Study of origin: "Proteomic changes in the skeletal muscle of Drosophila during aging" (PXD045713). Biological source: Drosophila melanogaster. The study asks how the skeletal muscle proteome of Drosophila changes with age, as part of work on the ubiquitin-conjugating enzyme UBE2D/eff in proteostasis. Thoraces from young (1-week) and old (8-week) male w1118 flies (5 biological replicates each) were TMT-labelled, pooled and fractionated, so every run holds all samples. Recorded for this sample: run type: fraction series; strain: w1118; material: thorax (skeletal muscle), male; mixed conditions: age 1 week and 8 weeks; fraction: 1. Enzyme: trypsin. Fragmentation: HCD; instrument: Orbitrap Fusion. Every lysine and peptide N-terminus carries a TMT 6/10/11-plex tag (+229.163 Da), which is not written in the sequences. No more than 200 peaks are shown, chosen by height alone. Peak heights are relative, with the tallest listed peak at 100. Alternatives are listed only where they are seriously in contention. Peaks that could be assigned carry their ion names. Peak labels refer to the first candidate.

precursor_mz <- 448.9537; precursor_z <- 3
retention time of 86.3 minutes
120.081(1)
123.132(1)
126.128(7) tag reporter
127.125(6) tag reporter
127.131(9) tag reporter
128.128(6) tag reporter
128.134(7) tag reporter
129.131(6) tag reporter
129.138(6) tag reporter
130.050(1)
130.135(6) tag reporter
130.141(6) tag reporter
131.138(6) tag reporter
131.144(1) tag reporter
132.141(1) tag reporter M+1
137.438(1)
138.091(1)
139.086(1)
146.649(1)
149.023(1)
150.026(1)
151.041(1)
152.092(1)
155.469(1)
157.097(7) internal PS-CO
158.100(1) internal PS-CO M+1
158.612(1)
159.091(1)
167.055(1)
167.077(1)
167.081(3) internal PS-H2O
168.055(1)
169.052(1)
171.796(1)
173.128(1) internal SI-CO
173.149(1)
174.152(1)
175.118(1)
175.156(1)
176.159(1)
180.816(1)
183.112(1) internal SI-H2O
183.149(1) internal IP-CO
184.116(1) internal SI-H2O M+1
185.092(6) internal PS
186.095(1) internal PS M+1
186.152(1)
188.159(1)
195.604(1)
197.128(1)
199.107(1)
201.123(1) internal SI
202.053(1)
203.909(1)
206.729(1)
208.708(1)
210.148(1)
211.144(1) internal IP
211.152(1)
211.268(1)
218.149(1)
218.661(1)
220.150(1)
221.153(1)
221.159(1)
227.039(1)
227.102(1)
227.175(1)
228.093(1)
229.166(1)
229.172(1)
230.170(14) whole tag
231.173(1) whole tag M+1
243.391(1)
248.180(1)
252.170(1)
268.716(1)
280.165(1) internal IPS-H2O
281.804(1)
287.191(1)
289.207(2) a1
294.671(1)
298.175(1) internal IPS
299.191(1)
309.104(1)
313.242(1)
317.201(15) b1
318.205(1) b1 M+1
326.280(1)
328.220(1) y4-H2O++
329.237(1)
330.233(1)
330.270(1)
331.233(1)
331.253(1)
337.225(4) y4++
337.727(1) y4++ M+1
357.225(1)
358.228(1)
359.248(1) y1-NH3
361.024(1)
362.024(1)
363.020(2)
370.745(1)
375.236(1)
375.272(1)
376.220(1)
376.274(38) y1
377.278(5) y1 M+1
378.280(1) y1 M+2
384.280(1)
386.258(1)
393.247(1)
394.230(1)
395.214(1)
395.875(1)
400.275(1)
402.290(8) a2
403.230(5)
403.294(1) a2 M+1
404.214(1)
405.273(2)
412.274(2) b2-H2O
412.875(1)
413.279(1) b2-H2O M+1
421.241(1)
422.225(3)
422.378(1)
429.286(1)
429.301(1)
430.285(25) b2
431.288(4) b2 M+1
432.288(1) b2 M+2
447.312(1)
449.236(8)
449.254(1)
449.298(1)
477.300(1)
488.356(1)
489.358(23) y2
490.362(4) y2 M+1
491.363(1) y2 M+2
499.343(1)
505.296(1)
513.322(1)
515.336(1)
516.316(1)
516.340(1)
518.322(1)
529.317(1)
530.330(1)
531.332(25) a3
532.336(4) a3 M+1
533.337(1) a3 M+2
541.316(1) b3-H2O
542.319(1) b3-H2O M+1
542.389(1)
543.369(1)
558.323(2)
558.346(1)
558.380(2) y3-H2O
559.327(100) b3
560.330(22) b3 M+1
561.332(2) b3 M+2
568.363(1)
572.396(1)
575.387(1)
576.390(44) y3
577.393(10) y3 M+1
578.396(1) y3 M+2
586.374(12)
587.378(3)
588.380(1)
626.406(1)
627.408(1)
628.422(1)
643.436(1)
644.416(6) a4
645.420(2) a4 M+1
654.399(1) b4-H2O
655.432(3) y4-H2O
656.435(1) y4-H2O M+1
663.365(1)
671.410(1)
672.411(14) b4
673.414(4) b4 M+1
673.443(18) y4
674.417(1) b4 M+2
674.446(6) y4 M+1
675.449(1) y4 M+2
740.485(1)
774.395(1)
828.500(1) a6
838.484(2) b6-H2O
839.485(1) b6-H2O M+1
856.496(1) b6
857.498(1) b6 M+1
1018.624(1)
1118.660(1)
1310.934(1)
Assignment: SLEIPSIK
Match confidence: firm, 99%
Modified residues: only the fixed ones; Molecular formula: C56[13C]8H111N11[15N]2O17; Theoretical neutral mass: 1343.8430 Da; Matched intensity: 87%; Source protein: Stretchin-Mlck, isoform U (Strn-Mlck, A0A0B4KG35); Measured neutral mass: 1343.839 Da